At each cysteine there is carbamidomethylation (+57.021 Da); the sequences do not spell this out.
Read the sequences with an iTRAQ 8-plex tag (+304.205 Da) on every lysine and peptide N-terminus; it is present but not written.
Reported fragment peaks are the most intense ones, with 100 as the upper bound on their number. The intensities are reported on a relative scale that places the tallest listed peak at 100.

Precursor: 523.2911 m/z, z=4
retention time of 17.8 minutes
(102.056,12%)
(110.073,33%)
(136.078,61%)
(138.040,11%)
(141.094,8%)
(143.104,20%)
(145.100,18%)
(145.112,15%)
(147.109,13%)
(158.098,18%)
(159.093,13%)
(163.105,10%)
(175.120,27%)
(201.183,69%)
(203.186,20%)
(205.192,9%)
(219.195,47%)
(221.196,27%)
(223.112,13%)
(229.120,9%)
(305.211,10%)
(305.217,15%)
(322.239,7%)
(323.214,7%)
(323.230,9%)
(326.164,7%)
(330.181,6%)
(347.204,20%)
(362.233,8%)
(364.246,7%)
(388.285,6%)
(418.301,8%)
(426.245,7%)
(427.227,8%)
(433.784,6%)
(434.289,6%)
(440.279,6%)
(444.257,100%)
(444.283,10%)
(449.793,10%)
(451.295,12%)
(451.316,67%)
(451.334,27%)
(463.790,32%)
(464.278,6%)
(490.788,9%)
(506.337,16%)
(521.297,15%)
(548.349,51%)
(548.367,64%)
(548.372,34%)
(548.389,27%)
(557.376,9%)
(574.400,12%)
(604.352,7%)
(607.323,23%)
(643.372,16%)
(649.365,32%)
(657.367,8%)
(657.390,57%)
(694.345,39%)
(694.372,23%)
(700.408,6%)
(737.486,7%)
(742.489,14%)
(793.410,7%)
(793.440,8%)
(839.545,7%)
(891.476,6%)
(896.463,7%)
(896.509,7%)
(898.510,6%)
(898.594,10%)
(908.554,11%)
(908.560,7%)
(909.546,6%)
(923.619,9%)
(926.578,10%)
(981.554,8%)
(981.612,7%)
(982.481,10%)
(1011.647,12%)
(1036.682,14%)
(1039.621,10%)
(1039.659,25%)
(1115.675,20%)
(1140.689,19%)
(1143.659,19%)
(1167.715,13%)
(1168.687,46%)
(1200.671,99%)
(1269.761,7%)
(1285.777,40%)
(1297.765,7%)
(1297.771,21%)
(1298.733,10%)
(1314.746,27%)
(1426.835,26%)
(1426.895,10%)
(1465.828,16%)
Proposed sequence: LRPAPSLEEVSYPTAR
Conf.: 99%
Formula: C86[13C]7H152N25[15N]O28
Monoisotopic mass: 2089.1475 Da
Explained intensity: 29%
Backbone bonds with an ion: 13 of 15
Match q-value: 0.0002
Measured neutral mass: 2089.135 Da
Peak labels: y1 (175.120), y3 (347.204), y4 (444.257), y5 (607.323), y6 (694.345), y7 (793.410), b1 (418.301), b2 (574.400), b4 (742.489), b5 (839.545), b6 (926.578), b6^2 (463.790), b7 (1039.659), b8 (1168.687), b9 (1297.765), b9^2 (649.365), y3-NH3 (330.181), y4-H2O (426.245), y4-NH3 (427.227), b2-NH3 (557.376), b6-H2O (908.560), b6-NH3 (909.546), b11-H2O (1465.828), immonium E (102.056), immonium Y (136.078), tag ion (305.211)

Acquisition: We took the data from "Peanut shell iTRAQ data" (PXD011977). The sample was taken from Arachis hypogaea. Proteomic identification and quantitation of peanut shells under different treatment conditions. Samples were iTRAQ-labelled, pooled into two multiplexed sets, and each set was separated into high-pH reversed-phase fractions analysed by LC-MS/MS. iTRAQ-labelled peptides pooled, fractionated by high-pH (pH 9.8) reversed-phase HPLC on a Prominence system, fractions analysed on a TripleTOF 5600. Conditions of this sample: run type: fraction series; material: shell; extract: high-pH reversed-phase peptide fraction; itraq channels: mixed treatment conditions. Digested with trypsin. Instrument of acquisition: TripleTOF 5600.